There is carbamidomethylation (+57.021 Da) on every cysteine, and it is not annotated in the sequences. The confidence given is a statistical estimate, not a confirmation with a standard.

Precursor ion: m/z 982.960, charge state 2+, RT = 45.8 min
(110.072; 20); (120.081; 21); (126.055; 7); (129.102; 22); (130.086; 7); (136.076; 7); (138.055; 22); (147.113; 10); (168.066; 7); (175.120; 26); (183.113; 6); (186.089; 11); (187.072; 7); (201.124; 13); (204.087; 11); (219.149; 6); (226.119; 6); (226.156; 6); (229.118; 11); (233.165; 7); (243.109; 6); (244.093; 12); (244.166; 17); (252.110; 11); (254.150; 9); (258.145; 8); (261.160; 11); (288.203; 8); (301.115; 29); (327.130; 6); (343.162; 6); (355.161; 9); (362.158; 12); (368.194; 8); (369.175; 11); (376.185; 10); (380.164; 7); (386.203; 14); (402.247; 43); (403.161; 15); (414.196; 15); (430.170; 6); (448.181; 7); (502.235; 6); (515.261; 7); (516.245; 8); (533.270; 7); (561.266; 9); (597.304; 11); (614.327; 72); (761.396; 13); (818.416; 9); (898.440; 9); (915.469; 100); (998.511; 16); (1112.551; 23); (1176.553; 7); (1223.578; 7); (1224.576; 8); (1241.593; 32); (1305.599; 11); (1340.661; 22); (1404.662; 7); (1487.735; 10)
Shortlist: {"GGADLFVENM(ox)PGFPDNIR": "confident, 99%"}
Theoretical neutral mass: 1963.9098 Da
Intensity explained: 67%
Cleavages seen: 13 of 17
Labelled peaks:
(110.072; 20) unassigned; (120.081; 21) Imm-F; (126.055; 7) unassigned; (129.102; 22) unassigned; (130.086; 7) unassigned; (136.076; 7) unassigned; (138.055; 22) unassigned; (147.113; 10) unassigned; (168.066; 7) unassigned; (175.120; 26) y1; (183.113; 6) unassigned; (186.089; 11) b3; (187.072; 7) int AD; (201.124; 13) int DL-CO; (204.087; 11) unassigned; (219.149; 6) unassigned; (226.119; 6) unassigned; (226.156; 6) unassigned; (229.118; 11) int DL; (233.165; 7) int LF-CO; (243.109; 6) unassigned; (244.093; 12) int EN; (244.166; 17) unassigned; (252.110; 11) unassigned; (254.150; 9) unassigned; (258.145; 8) unassigned; (261.160; 11) int LF; (288.203; 8) y2; (301.115; 29) b4; (327.130; 6) int PDN; (343.162; 6) int VEN; (355.161; 9) unassigned; (362.158; 12) unassigned; (368.194; 8) unassigned; (369.175; 11) unassigned; (376.185; 10) int DLF; (380.164; 7) unassigned; (386.203; 14) a5; (402.247; 43) y3; (403.161; 15) unassigned; (414.196; 15) b5; (430.170; 6) unassigned; (448.181; 7) unassigned; (502.235; 6) unassigned; (515.261; 7) unassigned; (516.245; 8) unassigned; (533.270; 7) a6; (561.266; 9) b6; (597.304; 11) y5-NH3; (614.327; 72) y5; (761.396; 13) y6; (818.416; 9) y7; (898.440; 9) y8-NH3; (915.469; 100) y8; (998.511; 16) y9-CH4SO; (1112.551; 23) y10-CH4SO; (1176.553; 7) y10; (1223.578; 7) unassigned; (1224.576; 8) unassigned; (1241.593; 32) y11-CH4SO; (1305.599; 11) y11; (1340.661; 22) y12-CH4SO; (1404.662; 7) y12; (1487.735; 10) y13-CH4SO

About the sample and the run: Sampled organism(s): Homo sapiens. Sample conditions: material: ejaculated spermatozoa. Cleaved with trypsin. The fragments were produced by HCD.